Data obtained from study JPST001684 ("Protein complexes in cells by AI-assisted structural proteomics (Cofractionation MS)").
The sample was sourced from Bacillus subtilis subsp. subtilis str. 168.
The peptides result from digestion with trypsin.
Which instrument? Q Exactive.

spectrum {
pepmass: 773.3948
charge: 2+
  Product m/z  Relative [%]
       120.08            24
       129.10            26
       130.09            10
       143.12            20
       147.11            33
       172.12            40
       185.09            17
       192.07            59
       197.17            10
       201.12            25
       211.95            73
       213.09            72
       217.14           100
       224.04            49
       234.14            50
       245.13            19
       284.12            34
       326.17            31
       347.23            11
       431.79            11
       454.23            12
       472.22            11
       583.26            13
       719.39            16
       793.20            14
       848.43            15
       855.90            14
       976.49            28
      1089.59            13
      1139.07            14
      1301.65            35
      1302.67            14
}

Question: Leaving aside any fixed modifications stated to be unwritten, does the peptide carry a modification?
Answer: None.

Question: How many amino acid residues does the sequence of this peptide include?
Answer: 14 residues.

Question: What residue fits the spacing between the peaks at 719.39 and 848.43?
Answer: A residue mass of 129.04, that of glutamate (E), matches the observed gap of 129.04.

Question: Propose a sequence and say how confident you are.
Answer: MLPDLQEGDTVLSK - very high

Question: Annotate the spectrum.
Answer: 129.10 is y1-H2O, 130.09 is y1-NH3, 147.11 is y1, 217.14 is a2, 234.14 is y2, 245.13 is b2, 326.17 is int(LPD), 347.23 is y3, 454.23 is int(PDLQ), 719.39 is y7, 848.43 is y8, 976.49 is y9, 1301.65 is y12